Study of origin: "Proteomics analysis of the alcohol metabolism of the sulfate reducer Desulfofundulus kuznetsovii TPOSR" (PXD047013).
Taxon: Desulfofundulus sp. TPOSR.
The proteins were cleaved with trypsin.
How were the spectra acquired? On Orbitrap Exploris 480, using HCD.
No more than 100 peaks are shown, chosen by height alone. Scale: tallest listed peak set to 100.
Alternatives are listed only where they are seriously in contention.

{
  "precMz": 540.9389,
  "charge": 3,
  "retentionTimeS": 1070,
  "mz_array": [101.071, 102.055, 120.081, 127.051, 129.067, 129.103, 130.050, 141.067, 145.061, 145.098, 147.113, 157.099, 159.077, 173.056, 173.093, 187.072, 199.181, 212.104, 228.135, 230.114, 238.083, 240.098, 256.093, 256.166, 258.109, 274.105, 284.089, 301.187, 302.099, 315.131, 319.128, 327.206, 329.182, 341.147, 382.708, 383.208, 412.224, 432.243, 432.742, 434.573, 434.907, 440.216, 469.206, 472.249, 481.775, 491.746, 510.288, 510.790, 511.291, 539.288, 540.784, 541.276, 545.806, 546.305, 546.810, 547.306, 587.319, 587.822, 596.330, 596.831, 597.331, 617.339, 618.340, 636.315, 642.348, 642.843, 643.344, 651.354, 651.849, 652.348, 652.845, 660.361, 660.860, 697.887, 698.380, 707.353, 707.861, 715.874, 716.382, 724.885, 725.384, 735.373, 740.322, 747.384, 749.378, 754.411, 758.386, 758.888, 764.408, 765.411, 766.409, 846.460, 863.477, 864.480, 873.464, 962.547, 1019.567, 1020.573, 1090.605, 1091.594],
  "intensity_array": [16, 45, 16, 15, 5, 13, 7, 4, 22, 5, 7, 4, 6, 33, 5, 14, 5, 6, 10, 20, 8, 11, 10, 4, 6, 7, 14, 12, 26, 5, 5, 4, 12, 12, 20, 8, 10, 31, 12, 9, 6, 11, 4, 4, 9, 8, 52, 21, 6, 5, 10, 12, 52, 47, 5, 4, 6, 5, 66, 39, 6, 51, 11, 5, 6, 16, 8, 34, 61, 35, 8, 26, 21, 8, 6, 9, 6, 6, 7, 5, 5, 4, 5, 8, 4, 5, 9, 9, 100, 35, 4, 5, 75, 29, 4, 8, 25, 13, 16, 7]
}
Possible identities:
* DGEQTAGVVFANREK - 99%
Modifications: none | Share of listed intensity explained: 83% | Cleavages seen: 10 of 14 | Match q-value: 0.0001 | Observed mass: 1619.795 Da
Ions assigned:
- y6, 764.408
- y7, 863.477
- y11++, 596.330
- y12-NH3++, 651.849
- y10++, 545.806
- y9++, 510.288
- y5, 617.339
- y10++ iso1, 546.305
- Imm-E, 102.055
- y11++ iso1, 596.831
- y6 iso1, 765.411
- y12-NH3++ iso1, 652.348
- y12-H2O++, 651.354
- b2, 173.056
- y7++, 432.243
- y7 iso1, 864.480
- b3, 302.099
- y12++, 660.361
- y9, 1019.567
- a2, 145.061
- y12++ iso1, 660.860
- y9++ iso1, 510.790
- y6++, 382.708
- QT internal, 230.114
- y10, 1090.605
- Imm-Q, 101.071
- Imm-F, 120.081
- GE internal, 187.072
- b3-H2O, 284.089
- y1-H2O, 129.103
- y9 iso1, 1020.573
- TAGV internal, 329.182
- y7++ iso1, 432.742
- EQ-H2O internal, 240.098
- y5 iso1, 618.340
- AGV internal, 228.135
- y8++, 481.775
- y8, 962.547
- y6++ iso1, 383.208
- y12-NH3++ iso2, 652.845
- y6-NH3, 747.384
- y1, 147.113
- a3, 274.105
- y13-H2O++ iso1, 716.382
- y11++ iso2, 597.331
- QT-H2O internal, 212.104
- y13-H2O++, 715.874
- y11-H2O++, 587.319
- EQ internal, 258.109
- GE-CO internal, 159.077
- y9++ iso2, 511.291
- b8-H2O, 740.322
- TA internal, 173.093
- AG internal, 129.067
- y13++, 724.885
- y13++ iso1, 725.384
- TA-CO internal, 145.098
- GEQ internal, 315.131
- y11-H2O++ iso1, 587.822
- y10++ iso2, 546.810
- y6 iso2, 766.409
- GV internal, 157.099
- y10++ iso3, 547.306
- GVV internal, 256.166
- AGVV internal, 327.206